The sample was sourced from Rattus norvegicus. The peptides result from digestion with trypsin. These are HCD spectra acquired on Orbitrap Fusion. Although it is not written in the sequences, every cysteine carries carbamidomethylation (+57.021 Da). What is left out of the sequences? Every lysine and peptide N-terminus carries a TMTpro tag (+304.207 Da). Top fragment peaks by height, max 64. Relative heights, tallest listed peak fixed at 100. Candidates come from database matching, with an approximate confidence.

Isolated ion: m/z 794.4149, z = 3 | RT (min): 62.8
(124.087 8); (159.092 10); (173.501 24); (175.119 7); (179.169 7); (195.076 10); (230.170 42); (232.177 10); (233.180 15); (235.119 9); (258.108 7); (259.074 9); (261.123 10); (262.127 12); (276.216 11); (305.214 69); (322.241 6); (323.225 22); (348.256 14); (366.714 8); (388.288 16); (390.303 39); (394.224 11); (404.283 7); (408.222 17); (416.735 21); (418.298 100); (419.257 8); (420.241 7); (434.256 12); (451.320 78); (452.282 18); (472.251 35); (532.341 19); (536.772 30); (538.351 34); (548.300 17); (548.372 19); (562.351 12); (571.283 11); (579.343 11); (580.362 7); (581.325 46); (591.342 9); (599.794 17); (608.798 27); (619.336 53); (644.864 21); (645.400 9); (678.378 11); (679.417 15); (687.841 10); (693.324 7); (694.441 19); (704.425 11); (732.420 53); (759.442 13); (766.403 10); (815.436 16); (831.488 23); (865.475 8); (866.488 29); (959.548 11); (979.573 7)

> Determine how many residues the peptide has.
16 residues in total.

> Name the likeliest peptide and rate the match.
  FEPHQESGWLGDGVSK - high, 99%

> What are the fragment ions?
y1 +K	451.320
y2 +S	538.351
y4 +GV	694.441
y6 +GD	866.488
y7 +L	979.573
b1 +F	452.282
b2 +E	581.325
b3 +P	678.378
b4 +H	815.436
b4²⁺	408.222
b5²⁺ +Q	472.251
b6²⁺ +E	536.772
b8²⁺ +SG	608.798
b7-H2O²⁺	571.283
b8-H2O²⁺	599.794
b9-NH3²⁺	693.324
immonium W	159.092
intact tag	305.214

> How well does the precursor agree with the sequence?
The calculated m/z comes out at 794.4176, for an error of -3.4 ppm.

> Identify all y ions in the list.
y1, y2, y4, y6 and y7.

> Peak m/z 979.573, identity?
The peak at m/z 979.573 is y7: the last 7 residues (LGDGVSK), charge 1+.

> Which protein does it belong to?
Microtubule crosslinking factor 1 (Mtcl1, A0A8I6AVZ7), residues 663 to 678.